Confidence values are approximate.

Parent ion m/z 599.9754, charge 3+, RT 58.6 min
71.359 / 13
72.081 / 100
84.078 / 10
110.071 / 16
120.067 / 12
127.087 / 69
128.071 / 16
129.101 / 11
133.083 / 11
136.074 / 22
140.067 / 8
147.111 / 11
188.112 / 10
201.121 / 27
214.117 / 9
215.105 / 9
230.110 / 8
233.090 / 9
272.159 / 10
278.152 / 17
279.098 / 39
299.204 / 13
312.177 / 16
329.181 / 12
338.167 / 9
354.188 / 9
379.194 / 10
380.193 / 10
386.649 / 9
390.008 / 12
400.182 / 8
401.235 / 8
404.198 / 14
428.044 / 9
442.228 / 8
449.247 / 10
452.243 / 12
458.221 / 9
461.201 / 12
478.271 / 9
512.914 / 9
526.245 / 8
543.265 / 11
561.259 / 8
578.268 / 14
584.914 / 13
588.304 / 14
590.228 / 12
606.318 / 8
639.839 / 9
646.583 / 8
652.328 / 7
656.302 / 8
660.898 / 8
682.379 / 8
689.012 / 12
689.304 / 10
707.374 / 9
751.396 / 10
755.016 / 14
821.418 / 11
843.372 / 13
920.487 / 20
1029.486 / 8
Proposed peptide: YDVTVEK(+43.01)VNTQVTMK (confidence 0.90)
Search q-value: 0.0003
Source protein: Large ribosomal subunit protein uL23 (rplW, I3R7Q7)
Organism: Haloferax mediterranei
Matched peaks: [(147.111, "y1"), (278.152, "y2"), (379.194, "y3"), (478.271, "y4"), (606.318, "y5"), (707.374, "y6"), (354.188, "y6++"), (821.418, "y7"), (920.487, "y8"), (279.098, "b2"), (129.101, "y1-H2O"), (452.243, "y8-NH3++"), (751.396, "y13-H2O++"), (461.201, "b4-H2O"), (689.304, "b6-H2O"), (329.181, "int TQV"), (72.081, "imm. V"), (136.074, "imm. Y")]

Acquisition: The sample was taken from Haloferax mediterranei ATCC 33500. The protease used was trypsin. The fragments were produced by CID.